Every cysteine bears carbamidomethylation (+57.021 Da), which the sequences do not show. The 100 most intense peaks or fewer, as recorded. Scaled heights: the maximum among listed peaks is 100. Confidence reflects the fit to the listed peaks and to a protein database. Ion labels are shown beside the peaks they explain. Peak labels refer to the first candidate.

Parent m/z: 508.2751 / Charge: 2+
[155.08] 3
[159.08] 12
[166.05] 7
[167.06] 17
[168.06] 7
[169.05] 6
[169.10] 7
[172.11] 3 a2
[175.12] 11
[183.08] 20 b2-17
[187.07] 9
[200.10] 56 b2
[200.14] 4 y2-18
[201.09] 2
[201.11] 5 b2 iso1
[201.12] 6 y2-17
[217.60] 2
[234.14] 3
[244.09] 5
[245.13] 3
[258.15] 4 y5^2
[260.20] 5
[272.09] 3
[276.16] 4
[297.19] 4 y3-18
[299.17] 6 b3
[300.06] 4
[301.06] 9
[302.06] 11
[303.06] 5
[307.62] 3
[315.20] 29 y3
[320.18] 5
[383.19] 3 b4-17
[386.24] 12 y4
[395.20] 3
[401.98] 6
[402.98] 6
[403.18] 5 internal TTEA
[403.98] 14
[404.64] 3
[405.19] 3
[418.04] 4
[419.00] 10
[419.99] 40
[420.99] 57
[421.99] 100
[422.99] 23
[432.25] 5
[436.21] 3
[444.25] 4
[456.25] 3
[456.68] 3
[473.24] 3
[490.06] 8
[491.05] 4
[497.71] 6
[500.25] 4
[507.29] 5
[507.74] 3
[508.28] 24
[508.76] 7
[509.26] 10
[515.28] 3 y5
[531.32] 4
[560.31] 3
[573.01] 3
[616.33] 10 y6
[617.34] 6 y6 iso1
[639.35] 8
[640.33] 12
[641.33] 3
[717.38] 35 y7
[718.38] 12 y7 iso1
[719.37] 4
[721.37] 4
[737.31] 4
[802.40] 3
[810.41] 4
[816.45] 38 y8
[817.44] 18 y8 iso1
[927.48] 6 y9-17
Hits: {"AQVTTEAPAK": "almost certain, 99%"}
Formula: C43H74N12O16
Theoretical neutral mass: 1014.5346 Da
Precursor error: +1.1 ppm
Explained intensity: 34%
Bonds covered: 6 of 9
Neutral mass: 1014.536 Da
Order not fixed by the main ion series: A1-Q2, P8-K10

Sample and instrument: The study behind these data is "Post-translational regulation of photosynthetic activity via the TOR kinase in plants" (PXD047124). The sample is from Nicotiana benthamiana. Experimental condition: material: leaf; treatment: biotin labelling; time: 2 h; extract: streptavidin enrichment of biotinylated proteins. Protease: trypsin. MS2 spectra: HCD, acquired on Q Exactive.